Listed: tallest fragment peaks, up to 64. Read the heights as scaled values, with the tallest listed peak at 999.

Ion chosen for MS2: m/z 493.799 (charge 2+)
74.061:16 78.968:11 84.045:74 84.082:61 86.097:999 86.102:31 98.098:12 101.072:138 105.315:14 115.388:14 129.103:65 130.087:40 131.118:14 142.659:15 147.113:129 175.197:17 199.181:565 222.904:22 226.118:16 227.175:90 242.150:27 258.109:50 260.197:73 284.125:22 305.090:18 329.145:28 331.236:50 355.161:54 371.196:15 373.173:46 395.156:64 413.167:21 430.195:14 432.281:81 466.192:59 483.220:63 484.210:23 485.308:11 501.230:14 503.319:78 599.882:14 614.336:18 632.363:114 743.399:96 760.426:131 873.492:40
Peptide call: LLQEATAIK
Match confidence: secure
Monoisotopic mass: 985.5808 Da; Intensity explained: 84%; Cleavages seen: 7 of 8; Protein: 60S ribosomal protein L8 (SMACR_03419, A0A8S8ZCL8); Protein's organism: Sordaria macrospora; Observed mass: 985.583 Da
Ion assignments:
- imm. T, 74.061
- imm. E-H2O, 84.045
- imm. K-NH3, 84.082
- imm. L/I, 86.097
- imm. Q, 101.072
- y1-H2O, 129.103
- y1-NH3, 130.087
- y1, 147.113
- a2, 199.181
- b2, 227.175
- LQ internal, 242.150
- QE internal, 258.109
- y2, 260.197
- QEA internal, 329.145
- y3, 331.236
- LQE internal, 371.196
- EATA internal, 373.173
- QEAT internal, 430.195
- y4, 432.281
- y5-H2O, 485.308
- y5, 503.319
- y6, 632.363
- y7-NH3, 743.399
- y7, 760.426

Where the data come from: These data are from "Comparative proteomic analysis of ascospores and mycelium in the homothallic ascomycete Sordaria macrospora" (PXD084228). Sample: Sordaria macrospora. Enzyme used for proteolysis: trypsin. The instrument was Q Exactive HF, and the fragmentation method was HCD.